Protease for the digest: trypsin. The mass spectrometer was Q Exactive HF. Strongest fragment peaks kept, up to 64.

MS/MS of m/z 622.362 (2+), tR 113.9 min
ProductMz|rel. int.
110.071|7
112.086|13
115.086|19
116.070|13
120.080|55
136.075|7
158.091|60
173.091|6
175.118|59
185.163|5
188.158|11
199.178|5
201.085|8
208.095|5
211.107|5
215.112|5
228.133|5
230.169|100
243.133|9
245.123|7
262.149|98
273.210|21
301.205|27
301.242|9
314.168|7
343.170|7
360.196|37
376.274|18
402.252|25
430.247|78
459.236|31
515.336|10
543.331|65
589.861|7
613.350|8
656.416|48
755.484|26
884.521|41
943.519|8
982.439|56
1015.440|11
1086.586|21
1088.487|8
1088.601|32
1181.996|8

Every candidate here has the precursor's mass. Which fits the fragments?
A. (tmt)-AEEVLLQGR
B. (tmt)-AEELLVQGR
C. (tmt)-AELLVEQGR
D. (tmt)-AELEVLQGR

Option C: (tmt)-AELLVEQGR. b and y ion matches: 6 for A, 6 for B, 10 for C and 7 for D.

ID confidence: high, 99%
Fragment annotation: 112.086 is immonium R-NH3, 158.091 is y1-NH3, 175.118 is y1, 215.112 is y2-NH3, 230.169 is cleaved tag, 243.133 is int EL, 245.123 is y4^2, 273.210 is a1, 301.205 is b1, 343.170 is y3-NH3, 360.196 is y3, 402.252 is a2, 430.247 is b2, 515.336 is a3, 543.331 is b3, 613.350 is p-H2O^2, 656.416 is b4, 755.484 is b5, 884.521 is b6, 943.519 is y8